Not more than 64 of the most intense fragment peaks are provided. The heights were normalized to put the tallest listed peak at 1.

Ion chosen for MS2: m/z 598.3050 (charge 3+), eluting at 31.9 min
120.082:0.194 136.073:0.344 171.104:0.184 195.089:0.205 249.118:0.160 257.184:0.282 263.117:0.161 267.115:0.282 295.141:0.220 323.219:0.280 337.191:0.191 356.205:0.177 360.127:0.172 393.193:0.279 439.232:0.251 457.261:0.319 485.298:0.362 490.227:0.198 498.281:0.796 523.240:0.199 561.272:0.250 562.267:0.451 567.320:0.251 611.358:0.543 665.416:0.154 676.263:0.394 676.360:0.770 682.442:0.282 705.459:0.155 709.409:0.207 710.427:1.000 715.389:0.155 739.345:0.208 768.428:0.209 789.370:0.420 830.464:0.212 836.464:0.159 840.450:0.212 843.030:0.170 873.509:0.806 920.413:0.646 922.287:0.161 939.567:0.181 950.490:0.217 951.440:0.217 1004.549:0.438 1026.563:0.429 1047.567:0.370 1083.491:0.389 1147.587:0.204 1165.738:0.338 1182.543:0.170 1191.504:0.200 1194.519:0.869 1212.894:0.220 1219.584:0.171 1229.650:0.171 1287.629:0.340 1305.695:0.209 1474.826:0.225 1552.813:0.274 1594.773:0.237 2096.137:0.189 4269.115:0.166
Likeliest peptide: RGVNAIVYMIDAADRE (0.99)
Calculated mass: 1791.8938 Da | Error: -0.3 ppm | Cleavages seen: 8 of 15 | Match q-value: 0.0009 | Organism: Homo sapiens | Precursor neutral mass: 1791.893 Da
Marked peaks:
| m/z | ion |
|---|---|
| 490.227 | y(4) |
| 561.272 | y(5) |
| 676.263 | y(6) |
| 789.370 | y(7) |
| 920.413 | y(8) |
| 1083.491 | y(9) |
| 1182.543 | y(10) |
| 498.281 | b(5) |
| 611.358 | b(6) |
| 710.427 | b(7) |
| 873.509 | b(8) |
| 1004.549 | b(9) |
| 682.442 | a(7) |
| 136.073 | imm Y |

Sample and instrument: The material is from Homo sapiens. Conditions of this sample: run type: fraction series; strain: IHW09013; material: HLA-homozygous B lymphoblastoid cells; medium: RPMI with 15% fetal bovine serum and sodium pyruvate; extract: HLA-DQ-bound peptides (SPVL3 antibody affinity eluate); fraction: RP-HPLC fraction 26. Data were acquired on peptides that had not been treated with a protease. The instrument in this experiment was TripleTOF 5600.